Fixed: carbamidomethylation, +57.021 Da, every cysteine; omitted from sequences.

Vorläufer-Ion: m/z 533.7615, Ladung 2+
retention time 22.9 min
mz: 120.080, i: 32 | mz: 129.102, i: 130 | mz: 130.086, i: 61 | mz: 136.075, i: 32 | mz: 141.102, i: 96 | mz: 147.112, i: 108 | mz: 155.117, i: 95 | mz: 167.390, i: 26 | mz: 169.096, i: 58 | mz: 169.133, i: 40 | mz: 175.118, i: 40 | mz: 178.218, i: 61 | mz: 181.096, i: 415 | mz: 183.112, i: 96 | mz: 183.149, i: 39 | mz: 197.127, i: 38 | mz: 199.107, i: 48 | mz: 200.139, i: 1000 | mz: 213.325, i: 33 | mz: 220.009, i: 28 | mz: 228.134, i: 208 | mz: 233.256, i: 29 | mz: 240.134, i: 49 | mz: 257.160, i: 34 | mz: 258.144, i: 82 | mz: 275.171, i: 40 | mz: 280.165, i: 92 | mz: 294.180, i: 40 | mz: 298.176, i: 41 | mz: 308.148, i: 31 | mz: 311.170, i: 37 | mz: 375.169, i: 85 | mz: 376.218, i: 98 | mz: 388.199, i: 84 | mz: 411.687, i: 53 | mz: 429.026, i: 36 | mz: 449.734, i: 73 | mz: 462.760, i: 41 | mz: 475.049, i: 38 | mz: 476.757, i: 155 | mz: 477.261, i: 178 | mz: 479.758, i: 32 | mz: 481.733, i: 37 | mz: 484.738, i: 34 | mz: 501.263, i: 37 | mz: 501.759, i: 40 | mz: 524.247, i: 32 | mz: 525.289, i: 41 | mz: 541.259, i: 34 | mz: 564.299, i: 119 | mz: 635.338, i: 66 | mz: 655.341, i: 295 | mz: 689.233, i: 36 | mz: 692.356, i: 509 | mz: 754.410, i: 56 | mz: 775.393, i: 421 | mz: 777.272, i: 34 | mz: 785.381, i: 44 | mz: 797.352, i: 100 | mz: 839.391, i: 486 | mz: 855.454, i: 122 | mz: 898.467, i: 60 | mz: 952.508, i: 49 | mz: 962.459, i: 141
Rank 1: NIM[Oxidation]GASTTQK 99%
Mods: oxidation on M3; Precursor error: -3.8 ppm; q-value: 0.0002; Source protein: GldG (gldG, A5FGC7); Protein positions: 157-166; Neutral mass: 1065.508 Da
Peak annotations:
mz: 120.080, i: 32, annotation: n/a | mz: 129.102, i: 130, annotation: y1-H2O+ | mz: 130.086, i: 61, annotation: y1-NH3+ | mz: 136.075, i: 32, annotation: n/a | mz: 141.102, i: 96, annotation: n/a | mz: 147.112, i: 108, annotation: y1+ | mz: 155.117, i: 95, annotation: n/a | mz: 167.390, i: 26, annotation: n/a | mz: 169.096, i: 58, annotation: n/a | mz: 169.133, i: 40, annotation: n/a | mz: 175.118, i: 40, annotation: n/a | mz: 178.218, i: 61, annotation: n/a | mz: 181.096, i: 415, annotation: n/a | mz: 183.112, i: 96, annotation: n/a | mz: 183.149, i: 39, annotation: n/a | mz: 197.127, i: 38, annotation: n/a | mz: 199.107, i: 48, annotation: n/a | mz: 200.139, i: 1000, annotation: a2+ | mz: 213.325, i: 33, annotation: n/a | mz: 220.009, i: 28, annotation: n/a | mz: 228.134, i: 208, annotation: b2+ | mz: 233.256, i: 29, annotation: n/a | mz: 240.134, i: 49, annotation: n/a | mz: 257.160, i: 34, annotation: y2-H2O+ | mz: 258.144, i: 82, annotation: y2-NH3+ | mz: 275.171, i: 40, annotation: y2+ | mz: 280.165, i: 92, annotation: n/a | mz: 294.180, i: 40, annotation: n/a | mz: 298.176, i: 41, annotation: n/a | mz: 308.148, i: 31, annotation: n/a | mz: 311.170, i: 37, annotation: b3-CH4SO+ | mz: 375.169, i: 85, annotation: b3+ | mz: 376.218, i: 98, annotation: y3+ | mz: 388.199, i: 84, annotation: n/a | mz: 411.687, i: 53, annotation: y8-NH3++ | mz: 429.026, i: 36, annotation: n/a | mz: 449.734, i: 73, annotation: n/a | mz: 462.760, i: 41, annotation: n/a | mz: 475.049, i: 38, annotation: n/a | mz: 476.757, i: 155, annotation: n/a | mz: 477.261, i: 178, annotation: y4+ | mz: 479.758, i: 32, annotation: n/a | mz: 481.733, i: 37, annotation: n/a | mz: 484.738, i: 34, annotation: n/a | mz: 501.263, i: 37, annotation: n/a | mz: 501.759, i: 40, annotation: parent-CH4SO++ | mz: 524.247, i: 32, annotation: n/a | mz: 525.289, i: 41, annotation: n/a | mz: 541.259, i: 34, annotation: n/a | mz: 564.299, i: 119, annotation: y5+ | mz: 635.338, i: 66, annotation: y6+ | mz: 655.341, i: 295, annotation: n/a | mz: 689.233, i: 36, annotation: n/a | mz: 692.356, i: 509, annotation: y7+ | mz: 754.410, i: 56, annotation: n/a | mz: 775.393, i: 421, annotation: y8-CH4SO+ | mz: 777.272, i: 34, annotation: n/a | mz: 785.381, i: 44, annotation: n/a | mz: 797.352, i: 100, annotation: n/a | mz: 839.391, i: 486, annotation: y8+ | mz: 855.454, i: 122, annotation: n/a | mz: 898.467, i: 60, annotation: n/a | mz: 952.508, i: 49, annotation: n/a | mz: 962.459, i: 141, annotation: n/a

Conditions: Material from Flavobacterium johnsoniae UW101 was analysed. Experimental condition: strain: UW101; extract: SDS-PAGE gel bands, trypsin digest. The sample was digested using trypsin. Instrument for these spectra: Orbitrap Fusion Lumos.